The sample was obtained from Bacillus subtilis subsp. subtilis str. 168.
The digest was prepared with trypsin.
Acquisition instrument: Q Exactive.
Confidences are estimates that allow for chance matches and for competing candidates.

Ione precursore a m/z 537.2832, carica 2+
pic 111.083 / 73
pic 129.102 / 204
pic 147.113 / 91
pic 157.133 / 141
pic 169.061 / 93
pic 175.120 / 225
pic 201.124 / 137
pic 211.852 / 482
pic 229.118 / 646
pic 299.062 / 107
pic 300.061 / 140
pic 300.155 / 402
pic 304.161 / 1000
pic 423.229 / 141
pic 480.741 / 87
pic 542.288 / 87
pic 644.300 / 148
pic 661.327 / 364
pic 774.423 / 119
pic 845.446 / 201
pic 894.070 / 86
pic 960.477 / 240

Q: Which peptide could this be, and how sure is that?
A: IDALNKDER - almost certain

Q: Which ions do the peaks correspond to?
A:
175.120 y1
304.161 y2
661.327 y5
774.423 y6
845.446 y7
423.229 y7^2
960.477 y8
480.741 y8^2
229.118 b2
300.155 b3
644.300 y5-NH3
201.124 a2

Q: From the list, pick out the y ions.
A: y1, y2, y5, y6, y7 and y8.

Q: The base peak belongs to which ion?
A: At m/z 304.161: y2, corresponding to the last 2 residues (ER), charge 1+.